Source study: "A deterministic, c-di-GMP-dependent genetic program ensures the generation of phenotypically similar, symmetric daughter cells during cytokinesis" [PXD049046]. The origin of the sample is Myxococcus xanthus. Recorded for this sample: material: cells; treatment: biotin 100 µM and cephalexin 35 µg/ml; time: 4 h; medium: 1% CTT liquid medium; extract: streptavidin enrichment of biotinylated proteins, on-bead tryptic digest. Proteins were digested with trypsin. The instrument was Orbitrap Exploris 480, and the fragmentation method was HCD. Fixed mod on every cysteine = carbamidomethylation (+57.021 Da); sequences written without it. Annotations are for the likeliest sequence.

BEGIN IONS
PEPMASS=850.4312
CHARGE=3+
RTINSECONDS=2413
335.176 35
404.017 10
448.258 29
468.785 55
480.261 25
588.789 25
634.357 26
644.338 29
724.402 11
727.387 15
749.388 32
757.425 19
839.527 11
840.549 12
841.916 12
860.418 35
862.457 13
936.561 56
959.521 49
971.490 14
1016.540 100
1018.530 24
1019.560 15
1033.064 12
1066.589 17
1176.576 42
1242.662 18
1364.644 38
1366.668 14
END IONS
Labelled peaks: y(3) 335.176, y(4) 448.258, y(9)^2+ 480.261, y(11)^2+ 588.789, y(6) 634.357, y(7) 749.388, b(8) 757.425, y(8) 862.457, y(9) 959.521, y(10) 1016.540, y(11) 1176.576, b(13) 1242.662, y(13) 1364.644
Sequence: ILPGGTAFITDVGMCGPLDSVIGMK
Confidence: good, 90%
Calculated mass: 2548.2739 Da
Error: -0.9 ppm
Intensity explained: 57%
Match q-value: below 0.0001
Precursor neutral mass: 2548.272 Da
Order not shown by the fragments: I1-F8, I9-V12, S20-V21, G23-K25